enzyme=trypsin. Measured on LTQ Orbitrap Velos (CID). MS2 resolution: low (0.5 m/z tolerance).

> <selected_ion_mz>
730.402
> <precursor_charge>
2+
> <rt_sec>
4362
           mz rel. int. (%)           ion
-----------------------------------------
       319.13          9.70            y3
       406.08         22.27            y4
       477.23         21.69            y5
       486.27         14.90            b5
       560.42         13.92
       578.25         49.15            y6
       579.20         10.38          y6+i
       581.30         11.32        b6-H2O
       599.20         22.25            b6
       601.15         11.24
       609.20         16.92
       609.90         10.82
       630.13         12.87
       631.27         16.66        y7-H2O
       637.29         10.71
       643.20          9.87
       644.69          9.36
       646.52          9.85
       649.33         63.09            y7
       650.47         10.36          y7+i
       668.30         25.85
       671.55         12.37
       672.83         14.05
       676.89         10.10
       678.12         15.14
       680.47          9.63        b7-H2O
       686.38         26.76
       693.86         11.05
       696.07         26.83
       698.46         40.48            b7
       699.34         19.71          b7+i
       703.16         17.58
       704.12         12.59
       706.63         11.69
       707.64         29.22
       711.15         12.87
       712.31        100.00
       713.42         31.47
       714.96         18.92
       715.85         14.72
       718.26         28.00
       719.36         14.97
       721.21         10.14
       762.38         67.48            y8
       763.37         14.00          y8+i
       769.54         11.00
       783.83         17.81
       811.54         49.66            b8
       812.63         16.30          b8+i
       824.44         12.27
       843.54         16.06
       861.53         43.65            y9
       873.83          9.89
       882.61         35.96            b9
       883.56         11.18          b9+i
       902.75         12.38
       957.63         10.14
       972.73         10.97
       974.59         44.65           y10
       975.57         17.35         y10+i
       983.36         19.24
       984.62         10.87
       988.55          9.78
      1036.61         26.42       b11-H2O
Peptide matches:
1. ALSDVLVLATASDGK | almost certain, 99%
Molecular formula: C63H110N16O23
Theoretical neutral mass: 1458.7930 Da
Cleavages seen: 8 of 14
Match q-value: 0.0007
Observed mass: 1458.789 Da
Order not shown by the fragments: A1-V5, D13-K15